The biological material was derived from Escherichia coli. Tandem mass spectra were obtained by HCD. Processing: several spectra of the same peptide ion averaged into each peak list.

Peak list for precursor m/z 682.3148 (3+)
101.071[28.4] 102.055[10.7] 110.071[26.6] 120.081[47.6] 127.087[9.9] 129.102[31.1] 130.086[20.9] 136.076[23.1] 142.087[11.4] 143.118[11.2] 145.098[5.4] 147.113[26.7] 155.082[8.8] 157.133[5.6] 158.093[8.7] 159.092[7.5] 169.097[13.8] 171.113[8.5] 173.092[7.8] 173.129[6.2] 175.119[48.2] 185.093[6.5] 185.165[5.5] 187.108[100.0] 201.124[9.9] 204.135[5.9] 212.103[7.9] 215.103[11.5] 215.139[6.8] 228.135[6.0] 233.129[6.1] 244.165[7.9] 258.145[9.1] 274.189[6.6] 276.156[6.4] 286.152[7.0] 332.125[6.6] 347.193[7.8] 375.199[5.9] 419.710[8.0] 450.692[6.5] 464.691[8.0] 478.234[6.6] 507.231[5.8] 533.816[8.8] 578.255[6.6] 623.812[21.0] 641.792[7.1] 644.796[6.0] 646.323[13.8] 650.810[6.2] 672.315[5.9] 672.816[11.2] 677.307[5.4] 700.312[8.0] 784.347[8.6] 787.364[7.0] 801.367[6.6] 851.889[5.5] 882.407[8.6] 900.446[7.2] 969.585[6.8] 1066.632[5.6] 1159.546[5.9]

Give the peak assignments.
y1 +K = 147.113, y2 +E = 276.156, y3 +A = 347.193, y4 +M = 478.234, y6 +PA = 646.323, y10++ = 578.255, y14++ = 801.367, y15++ +T = 851.889, b2 +DV = 215.103, y1-H2O = 129.102, y1-NH3 = 130.086, y2-H2O = 258.145, a2 = 187.108, int. MAE = 332.125, immonium Q = 101.071, immonium E = 102.055, immonium F = 120.081

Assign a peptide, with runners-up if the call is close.
DVQTAVFEIETQPAMAEK, carrying a potassium ion in place of a proton (+37.956 Da) at an undetermined site
Certainty: 99%
Alternative assignments: none found

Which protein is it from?
Acetolactate synthase isozyme 1 large subunit (ilvB, P08142), residues 173 to 190.